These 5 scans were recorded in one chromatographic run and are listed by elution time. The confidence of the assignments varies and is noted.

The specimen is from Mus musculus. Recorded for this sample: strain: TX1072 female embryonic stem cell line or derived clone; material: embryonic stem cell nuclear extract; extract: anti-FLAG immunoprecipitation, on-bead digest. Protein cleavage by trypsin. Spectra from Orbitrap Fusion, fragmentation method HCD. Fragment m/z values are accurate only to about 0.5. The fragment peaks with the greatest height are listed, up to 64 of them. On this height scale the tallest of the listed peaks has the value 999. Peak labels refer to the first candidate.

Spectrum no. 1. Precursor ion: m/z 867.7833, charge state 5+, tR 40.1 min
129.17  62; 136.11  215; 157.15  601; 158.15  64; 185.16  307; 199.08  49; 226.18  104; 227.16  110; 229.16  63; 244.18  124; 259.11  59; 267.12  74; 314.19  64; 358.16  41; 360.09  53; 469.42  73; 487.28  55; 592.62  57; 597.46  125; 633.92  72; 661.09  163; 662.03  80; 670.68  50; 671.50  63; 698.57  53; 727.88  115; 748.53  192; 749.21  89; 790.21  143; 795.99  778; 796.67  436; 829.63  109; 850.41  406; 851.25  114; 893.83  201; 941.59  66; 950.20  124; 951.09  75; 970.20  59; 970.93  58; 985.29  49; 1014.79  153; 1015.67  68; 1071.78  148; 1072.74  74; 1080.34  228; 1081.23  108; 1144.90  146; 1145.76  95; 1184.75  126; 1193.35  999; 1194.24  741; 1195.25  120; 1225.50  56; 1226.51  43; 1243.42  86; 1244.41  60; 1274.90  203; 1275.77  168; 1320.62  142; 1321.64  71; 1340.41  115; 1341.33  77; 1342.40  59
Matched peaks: 244.18 = y2, 469.42 = y4, 597.46 = y5, 941.59 = y8, 1184.75 = y10, 829.63 = y14^2+, 1193.35 = y20^2+, 850.41 = y21^3+, 185.16 = b2, 314.19 = b3, 129.17 = y1-18, 226.18 = y2-18, 227.16 = y2-17, 1071.78 = y18-18^2+, 157.15 = a2, 893.83 = b15^2+ or y15^2+, 1144.90 = y19^2+ or b19-18^2+, 1274.90 = b21^2+ or y21^2+, 136.11 = Y immonium
Assignment: ALEETEEDHEEDPMMYPEMELESEKEN[+0.9840]KEQSQPKPK
Estimated confidence: 75%
Other candidates: ALEETEEDHEEDPMMYPEMELESEKENKEQ[+0.9840]SQPKPK - 15%; something unlisted - 10%
Too few site-determining ions to place the modification firmly.

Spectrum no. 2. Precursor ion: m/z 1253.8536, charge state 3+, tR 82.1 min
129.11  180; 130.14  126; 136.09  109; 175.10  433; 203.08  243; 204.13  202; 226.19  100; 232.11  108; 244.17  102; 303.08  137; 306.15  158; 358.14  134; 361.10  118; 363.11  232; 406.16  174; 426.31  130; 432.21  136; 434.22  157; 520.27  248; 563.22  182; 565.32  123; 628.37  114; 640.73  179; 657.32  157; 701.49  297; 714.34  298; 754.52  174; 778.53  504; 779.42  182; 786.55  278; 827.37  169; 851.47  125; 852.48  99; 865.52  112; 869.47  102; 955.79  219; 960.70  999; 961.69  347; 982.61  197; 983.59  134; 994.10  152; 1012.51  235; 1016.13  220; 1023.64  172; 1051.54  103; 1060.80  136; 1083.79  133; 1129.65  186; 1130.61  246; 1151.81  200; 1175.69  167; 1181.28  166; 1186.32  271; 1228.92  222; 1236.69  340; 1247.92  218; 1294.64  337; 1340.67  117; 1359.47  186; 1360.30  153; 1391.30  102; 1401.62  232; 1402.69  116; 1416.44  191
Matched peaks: none
Assignment: not identified

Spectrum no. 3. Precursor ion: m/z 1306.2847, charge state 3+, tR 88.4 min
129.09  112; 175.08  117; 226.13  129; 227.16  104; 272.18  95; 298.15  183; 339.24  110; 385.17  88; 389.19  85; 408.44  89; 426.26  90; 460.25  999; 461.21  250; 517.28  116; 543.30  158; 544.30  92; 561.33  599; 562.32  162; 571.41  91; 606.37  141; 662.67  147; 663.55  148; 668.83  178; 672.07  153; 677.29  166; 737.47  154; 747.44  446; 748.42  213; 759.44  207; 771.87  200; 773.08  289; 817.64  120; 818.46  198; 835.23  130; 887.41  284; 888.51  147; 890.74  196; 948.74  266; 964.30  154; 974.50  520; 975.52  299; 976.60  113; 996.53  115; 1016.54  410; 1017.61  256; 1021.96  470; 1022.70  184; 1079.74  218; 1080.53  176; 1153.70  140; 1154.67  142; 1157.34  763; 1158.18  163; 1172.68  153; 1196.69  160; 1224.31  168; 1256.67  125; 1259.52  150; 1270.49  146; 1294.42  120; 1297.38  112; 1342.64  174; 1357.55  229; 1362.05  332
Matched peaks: 175.08 = y1, 460.25 = y4, 561.33 = y5, 747.44 = y7, 818.46 = y8, 1016.54 = y10, 1270.49 = y12, 1357.55 = y13, 272.18 = b2, 385.17 = b3, 759.44 = b7, 887.41 = b9, 974.50 = b10, 1342.64 = b14, 672.07 = b14^2+, 737.47 = b15^2+, 773.08 = b16^2+, 1224.31 = b25^2+, 1172.68 = y12-98, 129.09 = a1, 543.30 = b5 or y5-18, 461.21 = y4 isotope, 562.32 = y5 isotope, 748.42 = y7 isotope, 888.51 = b9 isotope, 975.52 = b10 isotope, 1017.61 = y10 isotope
Assignment: RDISASEGASPASLMAMGTTSPQLSLSSS[+79.9663]PTASVTPSTR
Estimated confidence: 85%
Other candidates: RDISASEGASPASLMAMGTTSPQLSLSS[+79.9663]SPTASVTPSTR - 10%
Too few site-determining ions to place the modification firmly.

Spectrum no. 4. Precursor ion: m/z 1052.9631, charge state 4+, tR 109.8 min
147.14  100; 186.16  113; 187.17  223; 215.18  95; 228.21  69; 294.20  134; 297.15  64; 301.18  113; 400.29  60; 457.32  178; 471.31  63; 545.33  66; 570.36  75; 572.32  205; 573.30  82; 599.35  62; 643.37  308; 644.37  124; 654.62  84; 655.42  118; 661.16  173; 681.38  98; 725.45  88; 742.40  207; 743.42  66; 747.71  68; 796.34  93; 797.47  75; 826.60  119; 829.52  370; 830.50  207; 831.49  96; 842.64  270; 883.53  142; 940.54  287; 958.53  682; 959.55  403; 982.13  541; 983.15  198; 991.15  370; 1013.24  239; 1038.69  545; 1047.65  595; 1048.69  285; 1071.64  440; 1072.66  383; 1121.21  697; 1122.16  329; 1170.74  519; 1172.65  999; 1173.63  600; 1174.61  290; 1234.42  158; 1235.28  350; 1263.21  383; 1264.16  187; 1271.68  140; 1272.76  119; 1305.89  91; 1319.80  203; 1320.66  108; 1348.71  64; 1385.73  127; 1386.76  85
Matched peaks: 147.14 = y1, 294.20 = y2, 457.32 = y3, 572.32 = y4, 643.37 = y5, 742.40 = y6, 829.52 = y7, 958.53 = y8, 1071.64 = y9, 1172.65 = y10, 1271.68 = y11, 1385.73 = y12, 301.18 = b3, 681.38 = b6, 796.34 = b7, 826.60 = b14^2+, 991.15 = b17^2+, 1047.65 = b18^2+, 1121.21 = b19^2+, 1170.74 = b20^2+, 1234.42 = b21^2+, 1263.21 = b22^2+, 842.64 = b22^3+, 1319.80 = b23^2+, 1013.24 = b27^3+, 725.45 = y6-17, 1038.69 = b18-18^2+, 883.53 = b8 or b15^2+, 940.54 = y8-18 or b16^2+, 573.30 = y4 isotope, 644.37 = y5 isotope, 743.42 = y6 isotope, 830.50 = y7 isotope, 959.55 = y8 isotope, 1173.63 = y10 isotope, 1272.76 = y11 isotope, 1386.76 = y12 isotope
Assignment: DQGSRHDSEQDNS[+79.9663]DNNTIFVQGLGENVTIESVADYFK
Estimated confidence: 35%
Other candidates: DQGSRHDS[+79.9663]EQDNSDNNTIFVQGLGENVTIESVADYFK - 30%; DQGS[+79.9663]RHDSEQDNSDNNTIFVQGLGENVTIESVADYFK - 20%; DQGSRHDSEQDNSDNNT[+79.9663]IFVQGLGENVTIESVADYFK - 10%
Too few site-determining ions to place the modification firmly.

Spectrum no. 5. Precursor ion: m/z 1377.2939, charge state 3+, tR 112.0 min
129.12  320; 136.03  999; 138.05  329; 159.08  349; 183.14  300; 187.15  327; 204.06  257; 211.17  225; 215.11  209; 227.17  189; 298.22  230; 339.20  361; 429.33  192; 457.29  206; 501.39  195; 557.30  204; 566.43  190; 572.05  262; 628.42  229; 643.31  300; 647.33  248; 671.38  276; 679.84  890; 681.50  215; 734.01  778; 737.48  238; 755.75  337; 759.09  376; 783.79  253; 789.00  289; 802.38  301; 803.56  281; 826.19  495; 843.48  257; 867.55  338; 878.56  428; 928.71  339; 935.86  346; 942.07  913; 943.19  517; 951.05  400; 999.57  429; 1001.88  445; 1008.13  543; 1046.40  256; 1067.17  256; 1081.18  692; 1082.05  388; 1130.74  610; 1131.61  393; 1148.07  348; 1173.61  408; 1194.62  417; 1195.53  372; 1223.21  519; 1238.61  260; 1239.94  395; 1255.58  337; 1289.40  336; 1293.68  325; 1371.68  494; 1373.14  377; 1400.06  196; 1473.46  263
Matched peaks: 457.29 = y3, 572.05 = y4, 643.31 = y5, 681.50 = b6, 1255.58 = b11, 628.42 = b11^2+, 843.48 = b15^2+, 951.05 = b17^2+, 1081.18 = b19^2+, 1130.74 = b20^2+, 1194.62 = b21^2+, 129.12 = y1-18, 227.17 = b2-17, 1238.61 = b11-17, 136.03 = Y immonium
Assignment: DQGSRHDSEQDNSDNNTIFVQGLGENVTIESVADYFK as its M+1 isotope
Estimated confidence: 70%
Other candidates: DQGSRHDSEQDNSDN[+0.9840]NTIFVQGLGENVTIESVADYFK - 5%; something unlisted - 25%